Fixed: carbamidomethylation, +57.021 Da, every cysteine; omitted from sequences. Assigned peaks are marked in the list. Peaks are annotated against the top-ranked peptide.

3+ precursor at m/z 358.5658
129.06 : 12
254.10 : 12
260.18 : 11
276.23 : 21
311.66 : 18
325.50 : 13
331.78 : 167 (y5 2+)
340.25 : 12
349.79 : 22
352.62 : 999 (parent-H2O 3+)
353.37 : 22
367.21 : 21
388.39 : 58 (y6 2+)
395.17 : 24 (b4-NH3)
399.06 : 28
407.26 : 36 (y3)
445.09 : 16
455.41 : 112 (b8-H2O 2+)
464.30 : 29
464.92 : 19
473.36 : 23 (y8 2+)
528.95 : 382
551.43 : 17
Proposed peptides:
- QGIIRVFLK [99%]
Calculated monoisotopic mass: 1072.6757 Da
Explained intensity: 68%
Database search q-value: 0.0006
Protein's organism: Bacillus subtilis

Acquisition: Organism: Bacillus subtilis subsp. subtilis str. 168. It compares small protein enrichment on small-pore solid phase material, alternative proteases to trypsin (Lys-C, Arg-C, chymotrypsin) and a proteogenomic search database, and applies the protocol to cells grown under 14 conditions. The sample: strain: 168 trp+; material: cells; extract: Lys-C digest; method: LTQ Orbitrap Elite, CID. Cleavage enzyme: trypsin. Frag. method: CID. Expect fragment mass errors of up to 0.5 m/z.